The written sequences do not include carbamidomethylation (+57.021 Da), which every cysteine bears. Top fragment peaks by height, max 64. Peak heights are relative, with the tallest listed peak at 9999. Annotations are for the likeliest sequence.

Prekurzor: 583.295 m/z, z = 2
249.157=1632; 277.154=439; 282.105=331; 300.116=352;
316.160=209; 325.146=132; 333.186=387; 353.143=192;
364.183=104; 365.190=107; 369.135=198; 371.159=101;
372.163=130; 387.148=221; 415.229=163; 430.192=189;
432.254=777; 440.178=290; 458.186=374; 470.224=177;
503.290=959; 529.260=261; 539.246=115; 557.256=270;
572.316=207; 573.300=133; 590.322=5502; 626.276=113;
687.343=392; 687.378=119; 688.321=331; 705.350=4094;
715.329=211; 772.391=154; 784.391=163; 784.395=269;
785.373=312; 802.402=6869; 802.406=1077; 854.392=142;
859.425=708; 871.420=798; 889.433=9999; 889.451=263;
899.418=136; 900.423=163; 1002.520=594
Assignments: y3 +SAR at 333.186, y4 +V at 432.254, y5 +A at 503.290, y6 +S at 590.322, y7 +D at 705.350, y8 +P at 802.406, y9 +S at 889.433, y10 +I at 1002.520, b2 +YI at 277.154, b3 +S at 364.183, y3-NH3 at 316.160, y4-NH3 at 415.229, y6-H2O at 572.316, y6-NH3 at 573.300, y7-H2O at 687.343, y7-NH3 at 688.321, y8-H2O at 784.395, y8-NH3 at 785.373, y9-H2O at 871.420, a2 at 249.157, SPD-H2O internal at 282.105, SPD internal at 300.116, SPDS internal at 387.148, PDSAV internal at 470.224, PDSAVS internal at 557.256
Proposed peptide: YISPDSAVSAR
Conf.: confident
Other possibilities: -
Modified residues: none; Elemental formula: C50H80N14O18; Theoretical neutral mass: 1164.5775 Da; Backbone bonds with an ion: 8 of 10; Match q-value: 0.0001; Precursor neutral mass: 1164.575 Da; Order taken from the database: S9-R11

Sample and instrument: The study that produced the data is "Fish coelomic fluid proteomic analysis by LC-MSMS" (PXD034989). The protein sample was treated with trypsin for digestion. Spectra from timsTOF Pro.